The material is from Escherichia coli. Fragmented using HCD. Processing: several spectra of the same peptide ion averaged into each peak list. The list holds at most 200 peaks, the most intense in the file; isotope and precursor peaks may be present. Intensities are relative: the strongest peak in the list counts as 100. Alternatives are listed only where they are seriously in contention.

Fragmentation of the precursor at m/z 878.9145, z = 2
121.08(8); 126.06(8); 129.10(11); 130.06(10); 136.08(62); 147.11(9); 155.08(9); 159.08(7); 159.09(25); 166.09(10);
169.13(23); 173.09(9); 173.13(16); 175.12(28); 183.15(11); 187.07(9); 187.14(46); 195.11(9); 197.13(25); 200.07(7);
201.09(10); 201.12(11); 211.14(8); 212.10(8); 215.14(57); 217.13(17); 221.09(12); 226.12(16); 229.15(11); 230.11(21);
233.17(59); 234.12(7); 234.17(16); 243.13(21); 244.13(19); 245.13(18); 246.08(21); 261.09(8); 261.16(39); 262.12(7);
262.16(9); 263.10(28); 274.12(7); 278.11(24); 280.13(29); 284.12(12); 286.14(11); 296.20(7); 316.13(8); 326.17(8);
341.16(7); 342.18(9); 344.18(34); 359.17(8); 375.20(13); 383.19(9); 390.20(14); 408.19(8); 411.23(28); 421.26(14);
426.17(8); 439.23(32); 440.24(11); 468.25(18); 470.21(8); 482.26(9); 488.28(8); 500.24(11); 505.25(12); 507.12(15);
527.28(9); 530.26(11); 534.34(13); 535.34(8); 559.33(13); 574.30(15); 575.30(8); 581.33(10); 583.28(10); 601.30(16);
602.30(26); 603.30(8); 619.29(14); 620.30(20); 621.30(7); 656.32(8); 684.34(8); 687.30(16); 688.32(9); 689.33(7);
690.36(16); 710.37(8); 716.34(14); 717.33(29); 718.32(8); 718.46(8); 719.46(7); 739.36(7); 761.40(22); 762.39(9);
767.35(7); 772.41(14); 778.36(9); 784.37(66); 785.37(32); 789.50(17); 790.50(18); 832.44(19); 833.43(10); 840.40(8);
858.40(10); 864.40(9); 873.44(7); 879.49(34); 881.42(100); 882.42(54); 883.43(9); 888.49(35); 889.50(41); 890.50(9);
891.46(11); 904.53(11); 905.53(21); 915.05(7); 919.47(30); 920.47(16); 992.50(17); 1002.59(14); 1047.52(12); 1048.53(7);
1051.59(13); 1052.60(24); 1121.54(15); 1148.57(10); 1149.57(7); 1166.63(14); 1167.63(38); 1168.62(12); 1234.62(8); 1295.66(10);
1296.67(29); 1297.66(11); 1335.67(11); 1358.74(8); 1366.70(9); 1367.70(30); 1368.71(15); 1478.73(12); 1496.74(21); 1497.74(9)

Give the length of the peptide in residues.
15 residues in total.

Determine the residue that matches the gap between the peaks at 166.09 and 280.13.
The spacing comes out at 114.04. That corresponds to asparagine (N), residue mass 114.04.

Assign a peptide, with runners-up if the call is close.
TLEWATSSPPPFYNF
Probability correct: 99%
Alternative assignments: none in contention

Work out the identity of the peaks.
881.42 -> y7, 784.37 -> y6, 136.08 -> Y immonium, 215.14 -> b2, 882.42 -> y7+i, 187.14 -> a2, 344.18 -> b3, 439.23 -> internal PPPF, 785.37 -> y6+i, 280.13 -> y2, 263.10 -> y2-NH3, 602.30 -> internal PPPFY, 159.09 -> W immonium, 197.13 -> b2-H2O, 601.30 -> b5, 716.34 -> internal PPPFYN, 619.29 -> internal PPFYN, 505.25 -> internal PPFY, 440.24 -> internal PPPF+i, 530.26 -> b4, 166.09 -> y1, 583.28 -> b5-H2O, 858.40 -> b8-H2O, 864.40 -> y7-NH3, 883.43 -> y7+2i, 342.18 -> internal PPF, 326.17 -> b3-H2O, 359.17 -> internal WAT, 684.34 -> b6-H2O, 408.19 -> internal PFY, 426.17 -> y3-NH3, 603.30 -> internal PPPFY+i, 341.16 -> internal WAT-H2O, 262.12 -> y2-H2O